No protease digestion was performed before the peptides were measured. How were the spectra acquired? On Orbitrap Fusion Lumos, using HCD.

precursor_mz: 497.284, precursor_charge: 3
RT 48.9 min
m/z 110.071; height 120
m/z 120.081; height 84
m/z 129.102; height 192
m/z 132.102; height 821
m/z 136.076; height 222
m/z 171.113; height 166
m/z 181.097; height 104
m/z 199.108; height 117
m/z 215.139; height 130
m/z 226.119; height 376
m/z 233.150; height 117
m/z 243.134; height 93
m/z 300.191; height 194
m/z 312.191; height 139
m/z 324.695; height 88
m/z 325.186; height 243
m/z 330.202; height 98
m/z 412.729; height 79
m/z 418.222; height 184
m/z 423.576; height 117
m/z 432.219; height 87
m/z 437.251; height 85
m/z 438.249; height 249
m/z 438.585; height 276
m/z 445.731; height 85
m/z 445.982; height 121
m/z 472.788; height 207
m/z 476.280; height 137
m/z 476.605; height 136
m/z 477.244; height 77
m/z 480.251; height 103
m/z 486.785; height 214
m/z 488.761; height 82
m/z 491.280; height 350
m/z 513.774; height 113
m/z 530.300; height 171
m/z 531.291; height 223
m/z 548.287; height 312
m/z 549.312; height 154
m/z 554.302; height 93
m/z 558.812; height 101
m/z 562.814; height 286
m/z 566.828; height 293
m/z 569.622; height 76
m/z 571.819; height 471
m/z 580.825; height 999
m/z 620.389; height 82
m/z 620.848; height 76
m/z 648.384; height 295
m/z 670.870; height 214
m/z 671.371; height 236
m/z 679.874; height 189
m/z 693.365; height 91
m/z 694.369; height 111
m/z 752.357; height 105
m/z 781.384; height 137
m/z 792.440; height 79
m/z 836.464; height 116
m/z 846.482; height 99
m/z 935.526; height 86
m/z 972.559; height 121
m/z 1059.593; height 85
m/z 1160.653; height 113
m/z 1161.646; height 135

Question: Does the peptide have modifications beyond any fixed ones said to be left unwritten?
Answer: Modifications to report: none.

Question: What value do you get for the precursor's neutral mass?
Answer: Multiplying (m/z − 1.00728) by 3 gives a neutral mass of 1488.830 Da.

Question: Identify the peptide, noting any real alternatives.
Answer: {"YTRKVPQVSTPTL": "very strong, 99%"}

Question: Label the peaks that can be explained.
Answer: y1 132.102, imm(Y) 136.076, TP-CO internal 171.113, TP-H2O internal 181.097, TP internal 199.108, y2-H2O 215.139, PQ internal 226.119, y2 233.150, y3-H2O 312.191, b5(2+) 324.695, VPQ internal 325.186, y3 330.202, b7(2+) 437.251, b8(2+) 486.785, precursor-H2O(3+) 491.280, b9(2+) 530.300, b4 549.312, b10-H2O(2+) 571.819, b10(2+) 580.825, a5 620.389, b5 648.384, b12-H2O(2+) 670.870, b12-H2O(2+)+i 671.371, b12(2+) 679.874, b8 972.559, b9 1059.593, b10 1160.653, b10+i 1161.646

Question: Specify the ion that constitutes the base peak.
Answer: m/z 580.825 corresponds to b10(2+), i.e. the first 10 residues (YTRKVPQVST), charge 2+.

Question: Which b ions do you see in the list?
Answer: b4, b5, b7, b8, b9, b10 and b12.